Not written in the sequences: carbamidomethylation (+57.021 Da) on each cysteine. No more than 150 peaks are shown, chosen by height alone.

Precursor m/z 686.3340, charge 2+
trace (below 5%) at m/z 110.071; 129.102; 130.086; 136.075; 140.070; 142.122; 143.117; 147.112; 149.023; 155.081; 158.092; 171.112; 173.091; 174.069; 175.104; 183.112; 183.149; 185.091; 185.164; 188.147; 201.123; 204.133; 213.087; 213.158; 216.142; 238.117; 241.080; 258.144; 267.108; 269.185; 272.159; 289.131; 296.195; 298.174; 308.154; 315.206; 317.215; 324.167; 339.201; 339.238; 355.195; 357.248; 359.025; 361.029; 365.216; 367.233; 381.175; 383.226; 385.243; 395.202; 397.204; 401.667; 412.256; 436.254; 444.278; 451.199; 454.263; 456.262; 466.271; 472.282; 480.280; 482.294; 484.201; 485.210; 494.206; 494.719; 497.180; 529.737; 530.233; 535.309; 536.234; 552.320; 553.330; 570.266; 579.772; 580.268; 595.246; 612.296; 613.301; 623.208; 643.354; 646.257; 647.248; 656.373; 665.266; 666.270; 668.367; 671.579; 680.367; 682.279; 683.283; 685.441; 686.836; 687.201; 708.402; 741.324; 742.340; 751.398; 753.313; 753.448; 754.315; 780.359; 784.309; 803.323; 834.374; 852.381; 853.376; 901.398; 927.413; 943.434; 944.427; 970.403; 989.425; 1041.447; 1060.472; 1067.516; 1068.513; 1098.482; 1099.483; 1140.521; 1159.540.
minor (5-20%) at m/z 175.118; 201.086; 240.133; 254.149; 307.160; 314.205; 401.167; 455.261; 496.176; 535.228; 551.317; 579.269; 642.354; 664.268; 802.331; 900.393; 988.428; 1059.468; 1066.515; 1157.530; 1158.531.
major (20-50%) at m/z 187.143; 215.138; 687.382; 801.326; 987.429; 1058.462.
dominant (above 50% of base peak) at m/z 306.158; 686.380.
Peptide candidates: {"TLVASVHENDMR": "very high"}
Mods: none
Chemical formula: C56H94N18O20S
Calculated mass: 1370.6612 Da
Share of listed intensity explained: 62%
Cleavages seen: 9 of 11
Measured neutral mass: 1370.653 Da
Stretches of unproven order: T1-L2, N9-D10
Marked peaks: 175.12 = y1 | 306.16 = y2 | 535.23 = y4 | 664.27 = y5 | 801.33 = y6 | 401.17 = y6(2+) | 900.39 = y7 | 987.43 = y8 | 1058.46 = y9 | 529.74 = y9(2+) | 1157.53 = y10 | 579.27 = y10(2+) | 215.14 = b2 | 314.21 = b3 | 385.24 = b4 | 708.40 = b7 | 1066.52 = b10 | 158.09 = y1-NH3 | 289.13 = y2-NH3 | 646.26 = y5-H2O | 647.25 = y5-NH3 | 970.40 = y8-NH3 | 485.21 = y8-H2O(2+) | 570.27 = y10-H2O(2+) | 296.20 = b3-H2O | 367.23 = b4-H2O | 454.26 = b5-H2O | 553.33 = b6-H2O | 187.14 = a2 | 357.25 = a4 | 143.12 = int(VA-CO) | 171.11 = int(VA) | 185.16 = int(LV-CO) | 213.16 = int(LV) | 240.13 = int(VAS-H2O) | 258.14 = int(VAS) | 267.11 = int(HE) | 324.17 = int(SVH) | 395.20 = int(ASVH) | 496.18 = int(HEND) | 110.07 = immonium H | 188.15 = a2+i | 216.14 = b2+i | 307.16 = y2+i | 315.21 = b3+i | 401.67 = y6(2+)+i | 497.18 = int(HEND)+i | 536.23 = y4+i | 579.77 = y10(2+)+i | 580.27 = y10(2+)+2i | 665.27 = y5+i | 666.27 = y5+2i | 802.33 = y6+i | 901.40 = y7+i | 988.43 = y8+i | 989.43 = y8+2i | 1059.47 = y9+i | 1060.47 = y9+2i | 1067.52 = b10+i | 1068.51 = b10+2i | 1158.53 = y10+i | 1159.54 = y10+2i

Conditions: The sample analysed here came from Homo sapiens. Precursor fragmentation: HCD.